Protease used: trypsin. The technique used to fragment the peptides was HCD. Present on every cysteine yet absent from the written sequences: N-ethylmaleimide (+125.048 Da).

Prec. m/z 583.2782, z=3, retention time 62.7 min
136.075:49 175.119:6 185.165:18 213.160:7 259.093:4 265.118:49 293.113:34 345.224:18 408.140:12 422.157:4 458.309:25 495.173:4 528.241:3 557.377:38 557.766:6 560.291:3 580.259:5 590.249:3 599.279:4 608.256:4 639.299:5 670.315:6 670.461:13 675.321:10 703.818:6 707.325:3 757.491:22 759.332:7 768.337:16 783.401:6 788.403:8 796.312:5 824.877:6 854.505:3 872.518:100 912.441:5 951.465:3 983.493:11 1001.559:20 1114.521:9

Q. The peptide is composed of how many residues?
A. 15 amino acid residues.

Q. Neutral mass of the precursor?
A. Neutral mass: 1746.813 Da; formula: (m/z − 1.00728) × 3.

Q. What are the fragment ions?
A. y(4) (528.241); y(5) +A (599.279); y(6) +A (670.315); y(7) +L (783.401); y(8) +E (912.441); y(10) +MA (1114.521); y(10)++ (557.766); y(11)++ +Y (639.299); y(12)++ +E (703.818); y(13)++ +E (768.337); y(14)++ +L (824.877); b(2) +VL (213.160); y(13)-H2O++ (759.332); a(2) (185.165); internal EEY (422.157); Imm-Y (136.075)

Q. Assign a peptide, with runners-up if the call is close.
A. {"VLEEYMAELAAHDEK": "99%"}

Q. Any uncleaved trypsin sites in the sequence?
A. No.

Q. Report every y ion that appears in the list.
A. y4, y5, y6, y7, y8, y10, y11, y12, y13 and y14.

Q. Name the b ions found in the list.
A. b2.

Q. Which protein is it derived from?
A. Non-structural maintenance of chromosomes element 1 homolog (FGENESH: predicted gene_1.438, A0A0K3C7C2, Rhodotorula toruloides), residues 319 to 333; it is shared, with other genes numbering 2.